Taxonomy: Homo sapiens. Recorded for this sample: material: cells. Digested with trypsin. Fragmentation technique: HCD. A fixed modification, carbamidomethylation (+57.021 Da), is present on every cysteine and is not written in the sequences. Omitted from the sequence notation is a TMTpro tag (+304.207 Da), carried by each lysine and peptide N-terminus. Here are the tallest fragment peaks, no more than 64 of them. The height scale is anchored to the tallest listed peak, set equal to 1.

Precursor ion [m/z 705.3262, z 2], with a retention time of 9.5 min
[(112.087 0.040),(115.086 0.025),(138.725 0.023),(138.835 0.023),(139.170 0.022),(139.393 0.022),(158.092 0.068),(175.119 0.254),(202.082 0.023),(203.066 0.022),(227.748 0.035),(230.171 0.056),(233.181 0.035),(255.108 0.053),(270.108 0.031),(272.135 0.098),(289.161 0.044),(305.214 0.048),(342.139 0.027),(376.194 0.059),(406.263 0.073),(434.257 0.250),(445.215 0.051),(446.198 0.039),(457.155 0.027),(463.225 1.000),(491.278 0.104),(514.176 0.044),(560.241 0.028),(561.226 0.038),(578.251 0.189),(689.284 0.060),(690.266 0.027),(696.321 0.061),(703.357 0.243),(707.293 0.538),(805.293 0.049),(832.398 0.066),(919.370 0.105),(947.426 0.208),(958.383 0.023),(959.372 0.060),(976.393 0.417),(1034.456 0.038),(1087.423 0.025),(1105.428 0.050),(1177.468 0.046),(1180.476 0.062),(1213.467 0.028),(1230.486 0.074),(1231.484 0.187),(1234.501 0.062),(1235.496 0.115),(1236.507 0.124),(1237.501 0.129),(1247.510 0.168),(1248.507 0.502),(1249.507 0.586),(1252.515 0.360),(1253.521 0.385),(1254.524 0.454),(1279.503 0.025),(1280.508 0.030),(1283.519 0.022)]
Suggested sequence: EGPDEDSSNR (secure, 99%)
Elemental formula: C49[13C]7H89N15[15N]2O25; Precursor error: -0.9 ppm; Explained intensity: 54%; Bond coverage: 8 of 9; From protein: Protein disulfide-isomerase A4 (PDIA4, P13667); Position in protein: 25-34; Stretches of unproven order: P3-D4
Interpreted peaks:
[(112.087 0.040) = imm. R-NH3,(115.086 0.025) = unassigned,(138.725 0.023) = unassigned,(138.835 0.023) = unassigned,(139.170 0.022) = unassigned,(139.393 0.022) = unassigned,(158.092 0.068) = y1-NH3,(175.119 0.254) = y1,(202.082 0.023) = internal-SN,(203.066 0.022) = internal-DS,(227.748 0.035) = unassigned,(230.171 0.056) = unassigned,(233.181 0.035) = unassigned,(255.108 0.053) = unassigned,(270.108 0.031) = internal-GPD,(272.135 0.098) = y2-NH3,(289.161 0.044) = y2,(305.214 0.048) = intact tag,(342.139 0.027) = unassigned,(376.194 0.059) = y3,(406.263 0.073) = a1,(434.257 0.250) = b1,(445.215 0.051) = y4-H2O,(446.198 0.039) = y4-NH3,(457.155 0.027) = internal-PDED,(463.225 1.000) = y4,(491.278 0.104) = b2,(514.176 0.044) = unassigned,(560.241 0.028) = y5-H2O,(561.226 0.038) = y5-NH3,(578.251 0.189) = y5,(689.284 0.060) = y6-H2O,(690.266 0.027) = y6-NH3,(696.321 0.061) = precursor-H2O++,(703.357 0.243) = b4,(707.293 0.538) = y6,(805.293 0.049) = y7-NH3,(832.398 0.066) = b5,(919.370 0.105) = y8,(947.426 0.208) = b6,(958.383 0.023) = y9-H2O,(959.372 0.060) = y9-NH3,(976.393 0.417) = y9,(1034.456 0.038) = b7,(1087.423 0.025) = unassigned,(1105.428 0.050) = unassigned,(1177.468 0.046) = unassigned,(1180.476 0.062) = unassigned,(1213.467 0.028) = unassigned,(1230.486 0.074) = unassigned,(1231.484 0.187) = unassigned,(1234.501 0.062) = unassigned,(1235.496 0.115) = unassigned,(1236.507 0.124) = unassigned,(1237.501 0.129) = unassigned,(1247.510 0.168) = unassigned,(1248.507 0.502) = unassigned,(1249.507 0.586) = unassigned,(1252.515 0.360) = unassigned,(1253.521 0.385) = unassigned,(1254.524 0.454) = unassigned,(1279.503 0.025) = unassigned,(1280.508 0.030) = unassigned,(1283.519 0.022) = unassigned]